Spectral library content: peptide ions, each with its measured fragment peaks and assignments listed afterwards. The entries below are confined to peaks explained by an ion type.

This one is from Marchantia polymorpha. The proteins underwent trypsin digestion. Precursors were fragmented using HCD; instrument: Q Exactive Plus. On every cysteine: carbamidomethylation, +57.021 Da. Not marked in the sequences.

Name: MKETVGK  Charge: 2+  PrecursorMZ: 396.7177
104.053 <36> M immonium
129.102 <100> y1-H2O
130.086 <11> y1-NH3
147.112 <20> y1
186.123 <5> y2-H2O
201.123 <7> int TV
204.134 <23> y2
258.145 <6> y5-H2O(2+)
303.202 <6> y3
331.197 <9> y6(2+)
404.249 <11> y4
515.280 <11> y5-H2O
533.292 <38> y5
661.387 <24> y6
ID confidence: secure, 99%

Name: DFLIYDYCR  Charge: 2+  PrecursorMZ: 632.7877
120.081 <16> F immonium
136.075 <8> Y immonium
158.092 <2> y1-NH3
175.119 <10> y1
199.180 <15> int LI-CO
227.175 <5> int LI
233.164 <2> int FL-CO
235.107 <74> a2
261.159 <2> int FL
263.102 <96> b2
318.122 <6> y2-NH3
335.148 <2> y2
348.193 <3> a3
376.186 <41> b3
392.181 <2> int IYD
481.184 <3> y3-NH3
489.272 <3> b4
498.211 <35> y3
575.276 <2> y8(2+)
613.238 <20> y4
759.269 <3> y5-NH3
776.300 <100> y5
889.385 <57> y6
1002.469 <23> y7
ID confidence: secure, 99%

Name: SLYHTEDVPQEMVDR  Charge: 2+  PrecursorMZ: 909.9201
110.071 <43> H immonium
136.075 <21> Y immonium
173.128 <9> a2
175.118 <31> y1
201.123 <9> b2
239.114 <10> int HT
273.134 <8> int YH-CO
290.145 <6> y2
301.128 <19> int YH
368.156 <3> int HTE
389.215 <4> y3
402.176 <3> int YHT
473.250 <16> a4
483.182 <6> int HTED
501.244 <31> b4
520.253 <12> y4
574.293 <4> a5
584.280 <6> b5-H2O
602.290 <19> b5
713.323 <4> b6-H2O
719.322 <50> y12-H2O(2+)
728.328 <91> y12(2+)
731.337 <11> b6
800.856 <20> y13-H2O(2+)
809.859 <30> y13(2+)
828.350 <8> b7-H2O
846.360 <33> b7
857.380 <3> y7-NH3
874.405 <100> y7
900.912 <76> precursor-H2O(2+)
917.428 <5> a8
927.411 <10> b8-H2O
945.430 <34> b8
973.476 <39> y8
1088.500 <27> y9
1199.532 <3> y10-H2O
1217.542 <39> y10
1300.588 <7> y11-H2O
1318.592 <84> y11
1455.646 <18> y12
1644.714 <3> b14
ID confidence: secure, 99%

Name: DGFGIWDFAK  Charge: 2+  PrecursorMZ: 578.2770
120.080 <100> F immonium
129.101 <4> y1-H2O
130.085 <5> y1-NH3
143.117 <3> int GI-CO
145.060 <2> a2
147.112 <10> y1
159.090 <5> W immonium
171.111 <2> int GI
173.055 <5> b2
177.101 <4> int GF-CO
191.116 <6> int FA-CO
200.137 <2> y2-H2O
205.096 <4> int GF
218.148 <5> y2
219.111 <2> int FA
302.111 <8> b3-H2O
320.121 <8> b3
359.132 <4> b4-H2O
365.216 <12> y3
377.142 <10> b4
390.206 <2> y6(2+)
449.178 <4> int WDF
462.232 <4> y4-H2O
472.217 <3> b5-H2O
480.244 <12> y4
666.320 <38> y5
779.399 <9> y6
836.424 <37> y7
983.488 <3> y8
ID confidence: secure, 99%

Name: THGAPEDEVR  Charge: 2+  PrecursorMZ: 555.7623
110.071 <10> H immonium
158.092 <1> y1-NH3
167.092 <14> int HG-CO
175.119 <9> y1
195.087 <28> int HG
211.119 <9> a2
221.103 <4> b2-H2O
239.113 <65> b2
266.123 <4> int HGA
274.187 <17> y2
278.124 <3> b3-H2O
296.135 <20> b3
339.177 <5> a4
349.160 <2> b4-H2O
367.172 <18> b4
403.230 <10> y3
505.237 <29> y9(2+)
518.256 <4> y4
546.755 <3> precursor-H2O(2+)
727.327 <3> y6-NH3
744.350 <43> y6
815.389 <10> y7
837.342 <3> b8
854.405 <1> y8-H2O
855.382 <2> y8-NH3
872.409 <100> y8
ID confidence: secure, 99%